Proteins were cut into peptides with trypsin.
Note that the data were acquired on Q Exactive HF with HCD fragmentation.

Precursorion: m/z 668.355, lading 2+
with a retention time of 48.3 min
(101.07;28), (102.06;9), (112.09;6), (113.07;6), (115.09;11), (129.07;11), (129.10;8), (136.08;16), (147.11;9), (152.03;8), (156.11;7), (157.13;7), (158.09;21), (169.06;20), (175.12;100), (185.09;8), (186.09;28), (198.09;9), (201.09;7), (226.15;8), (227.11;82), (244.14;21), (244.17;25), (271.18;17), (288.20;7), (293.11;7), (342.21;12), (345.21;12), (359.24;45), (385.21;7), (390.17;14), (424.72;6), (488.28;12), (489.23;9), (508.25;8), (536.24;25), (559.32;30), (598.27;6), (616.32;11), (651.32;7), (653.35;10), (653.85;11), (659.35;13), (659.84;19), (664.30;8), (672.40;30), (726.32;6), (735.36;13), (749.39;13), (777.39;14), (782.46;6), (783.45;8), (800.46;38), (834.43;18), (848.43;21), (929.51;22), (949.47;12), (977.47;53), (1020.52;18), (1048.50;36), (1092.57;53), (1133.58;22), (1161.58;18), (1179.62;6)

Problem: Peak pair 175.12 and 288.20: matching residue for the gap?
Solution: The spacing of 113.08 matches leucine or isoleucine (L/I), whose residue mass is 113.08.

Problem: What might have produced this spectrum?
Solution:
* SRYEQLAEAIR | 99%

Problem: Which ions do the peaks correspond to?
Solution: immonium Q at 101.07, immonium E at 102.06, immonium R-NH3 at 112.09, immonium Y at 136.08, y1-NH3 at 158.09, y1 at 175.12, AE internal at 201.09, b2-NH3 at 227.11, b2 at 244.14, y2-NH3 at 271.18, y2 at 288.20, YE internal at 293.11, y3-NH3 at 342.21, y3 at 359.24, LAEA internal at 385.21, b3-NH3 at 390.17, b7²⁺ at 424.72, y4 at 488.28, b8²⁺ at 489.23, a4 at 508.25, b4 at 536.24, y5 at 559.32, y10-NH3²⁺ at 616.32, prec-H2O²⁺ at 659.35, prec-NH3²⁺ at 659.84, b5 at 664.30, y6 at 672.40, a6 at 749.39, b6 at 777.39, y7-H2O at 782.46, y7 at 800.46, b7 at 848.43, y8 at 929.51, a8 at 949.47, b8 at 977.47, b9 at 1048.50, y9 at 1092.57, b10 at 1161.58

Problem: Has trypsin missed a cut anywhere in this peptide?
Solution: 1, after R2.